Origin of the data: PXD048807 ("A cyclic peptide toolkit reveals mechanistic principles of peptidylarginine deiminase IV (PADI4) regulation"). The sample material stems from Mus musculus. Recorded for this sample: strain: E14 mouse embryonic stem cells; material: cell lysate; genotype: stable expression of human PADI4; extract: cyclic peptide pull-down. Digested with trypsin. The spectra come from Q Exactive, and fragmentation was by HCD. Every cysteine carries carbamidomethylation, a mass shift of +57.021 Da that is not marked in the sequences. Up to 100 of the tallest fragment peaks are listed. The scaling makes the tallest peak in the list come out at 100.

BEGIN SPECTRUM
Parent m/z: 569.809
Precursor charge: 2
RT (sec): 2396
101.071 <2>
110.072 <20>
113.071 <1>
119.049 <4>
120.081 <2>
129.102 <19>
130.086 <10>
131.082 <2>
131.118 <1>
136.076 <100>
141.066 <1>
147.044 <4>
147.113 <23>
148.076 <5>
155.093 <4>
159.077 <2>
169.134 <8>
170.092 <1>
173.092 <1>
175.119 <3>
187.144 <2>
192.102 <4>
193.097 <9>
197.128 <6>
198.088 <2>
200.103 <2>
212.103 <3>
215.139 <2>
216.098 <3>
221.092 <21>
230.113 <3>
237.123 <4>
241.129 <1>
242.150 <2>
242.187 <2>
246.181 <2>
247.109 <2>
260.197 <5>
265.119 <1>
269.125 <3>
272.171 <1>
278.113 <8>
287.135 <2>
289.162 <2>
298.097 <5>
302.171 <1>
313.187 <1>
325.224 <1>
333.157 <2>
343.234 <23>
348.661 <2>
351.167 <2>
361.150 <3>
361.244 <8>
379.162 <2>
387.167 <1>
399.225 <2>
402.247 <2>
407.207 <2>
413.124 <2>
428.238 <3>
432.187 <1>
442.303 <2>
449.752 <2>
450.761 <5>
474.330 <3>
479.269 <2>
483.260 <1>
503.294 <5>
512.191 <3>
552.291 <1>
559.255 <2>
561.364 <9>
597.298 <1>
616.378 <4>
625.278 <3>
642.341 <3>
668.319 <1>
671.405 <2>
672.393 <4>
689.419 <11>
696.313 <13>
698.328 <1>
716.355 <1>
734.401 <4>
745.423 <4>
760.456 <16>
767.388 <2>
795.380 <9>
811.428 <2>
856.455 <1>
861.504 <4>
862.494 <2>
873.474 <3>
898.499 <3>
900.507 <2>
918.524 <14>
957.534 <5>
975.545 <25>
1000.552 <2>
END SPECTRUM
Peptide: YGGTAQSLTLK, very strong
PTMs: none
Theoretical neutral mass: 1137.6030 Da
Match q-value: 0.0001
From protein: AP-2 complex subunit alpha-1 (Ap2a1, P17426)
Location: 846-856
What each peak is: imm Q at 101.071 | y1-H2O at 129.102 | y1-NH3 at 130.086 | internal GT-CO at 131.082 | imm Y at 136.076 | internal GT-H2O at 141.066 | y1 at 147.113 | internal GT at 159.077 | internal TA at 173.092 | internal LT-CO at 187.144 | a2 at 193.097 | internal LT-H2O at 197.128 | internal QS-H2O at 198.088 | internal AQ at 200.103 | internal GTA-H2O at 212.103 | internal LT at 215.139 | internal QS at 216.098 | b2 at 221.092 | internal GTA at 230.113 | y2-H2O at 242.187 | y2 at 260.197 | internal AQS-H2O at 269.125 | b3 at 278.113 | internal AQS at 287.135 | internal SLT at 302.171 | y3-H2O at 343.234 | a4 at 351.167 | b4-H2O at 361.150 | y3 at 361.244 | b4 at 379.162 | b5-H2O at 432.187 | y9-H2O++ at 450.761 | y4 at 474.330 | y10-H2O++ at 479.269 | y5 at 561.364 | y6-H2O at 671.405 | y6-NH3 at 672.393 | y6 at 689.419 | y7 at 760.456 | y8 at 861.504 | y9-H2O at 900.507 | y9 at 918.524 | y10-H2O at 957.534 | y10 at 975.545